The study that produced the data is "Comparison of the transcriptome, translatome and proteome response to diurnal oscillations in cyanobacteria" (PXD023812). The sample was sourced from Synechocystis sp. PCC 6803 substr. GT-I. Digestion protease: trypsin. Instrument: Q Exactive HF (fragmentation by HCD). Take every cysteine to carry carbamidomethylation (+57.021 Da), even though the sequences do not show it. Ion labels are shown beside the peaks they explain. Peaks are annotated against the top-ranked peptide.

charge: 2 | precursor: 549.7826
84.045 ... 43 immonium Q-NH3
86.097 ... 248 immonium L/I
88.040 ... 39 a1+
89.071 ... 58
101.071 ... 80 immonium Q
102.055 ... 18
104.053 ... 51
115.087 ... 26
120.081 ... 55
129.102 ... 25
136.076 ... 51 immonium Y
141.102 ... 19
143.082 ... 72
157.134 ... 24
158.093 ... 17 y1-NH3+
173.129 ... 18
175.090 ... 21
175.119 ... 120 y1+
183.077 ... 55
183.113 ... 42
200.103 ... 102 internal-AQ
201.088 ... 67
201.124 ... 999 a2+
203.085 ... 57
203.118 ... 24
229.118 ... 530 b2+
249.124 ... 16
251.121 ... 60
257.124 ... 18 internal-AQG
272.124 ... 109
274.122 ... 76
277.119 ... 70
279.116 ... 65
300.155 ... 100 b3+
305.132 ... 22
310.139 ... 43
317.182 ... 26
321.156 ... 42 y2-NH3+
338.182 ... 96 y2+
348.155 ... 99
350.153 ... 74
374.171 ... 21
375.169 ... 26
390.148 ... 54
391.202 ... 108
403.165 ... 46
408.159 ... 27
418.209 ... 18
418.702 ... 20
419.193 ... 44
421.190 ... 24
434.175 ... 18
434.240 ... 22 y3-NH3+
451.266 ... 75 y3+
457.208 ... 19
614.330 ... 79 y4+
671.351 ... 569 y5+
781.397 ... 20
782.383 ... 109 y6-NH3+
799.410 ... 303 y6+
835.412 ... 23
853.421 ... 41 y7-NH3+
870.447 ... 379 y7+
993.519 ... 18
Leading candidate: DLAQGYLYR (confidence 99%)
Mods: none; Error: +0.1 ppm; Bonds covered: 7 of 8; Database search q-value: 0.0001; Protein: Slr0698 protein (slr0698, Q55960); Residues: 18-26; Measured neutral mass: 1097.551 Da; Residues the ladder does not order: D1-L2